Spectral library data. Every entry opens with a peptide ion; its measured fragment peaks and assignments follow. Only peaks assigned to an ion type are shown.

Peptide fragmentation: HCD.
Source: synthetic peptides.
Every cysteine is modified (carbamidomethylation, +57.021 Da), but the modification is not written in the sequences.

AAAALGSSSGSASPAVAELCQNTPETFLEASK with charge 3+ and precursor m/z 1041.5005
(214.118 11) = b3
(234.145 19) = y2
(285.156 23) = b4
(305.181 21) = y3
(398.240 16) = b5
(434.224 20) = y4
(547.310 17) = y5
(629.328 10) = b8
(694.379 11) = y6
(762.854 13) = y13^2
(931.449 12) = b12
(1000.474 15) = b13-18
(1018.484 30) = b13
(1021.519 100) = y9
(1044.508 11) = y19-17^2
(1053.013 18) = y19^2
(1088.022 13) = y20-17^2
(1122.566 29) = y10
(1186.580 16) = b15
(1236.608 31) = y11
(1285.639 21) = b16
(1354.620 21) = y27-17^2
(1364.674 23) = y12
(1524.698 25) = y13
(1598.801 11) = b19
Conf.: confident

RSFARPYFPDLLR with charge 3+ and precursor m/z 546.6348
(120.081 23) = imm F
(136.075 10) = imm Y
(175.119 34) = y1
(235.108 5) = int SF
(309.677 36) = b5^2
(401.288 48) = y3
(510.777 8) = y8^2
(513.266 6) = b8^2
(516.304 6) = y4
(540.637 20) = precursor-18^3
(540.963 72) = precursor-17^3
(601.315 8) = b5-17
(610.801 6) = b10-17^2
(613.363 19) = y5
(619.309 100) = b10^2
(675.845 19) = b11^2
(698.387 8) = b6-17
(732.391 38) = b12^2
(741.389 21) = y12^2
(760.428 7) = y6
(861.437 8) = b7-17
(1020.551 16) = y8
Conf.: confident

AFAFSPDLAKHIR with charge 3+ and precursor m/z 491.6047
(120.081 27) = imm F
(175.119 2) = y1
(191.118 56) = a2
(207.113 2) = int FS-28
(219.113 36) = b2
(235.108 2) = int FS
(288.202 1) = y2
(290.149 7) = b3
(306.144 3) = int AFS
(369.243 3) = y6^2
(425.262 5) = y3
(426.755 2) = y7^2
(467.927 2) = y12^3
(468.259 2) = y12^3 13C
(475.282 41) = y8^2
(509.793 5) = y9-18^2
(518.798 44) = y9^2
(553.358 3) = y4
(583.328 4) = y10-18^2
(592.332 44) = y10^2
(618.846 6) = y11-18^2
(624.395 4) = y5
(627.851 100) = y11^2
(701.386 5) = y12^2
(737.479 3) = y6
(852.506 2) = y7
(949.557 10) = y8
(1036.590 4) = y9
Conf.: confident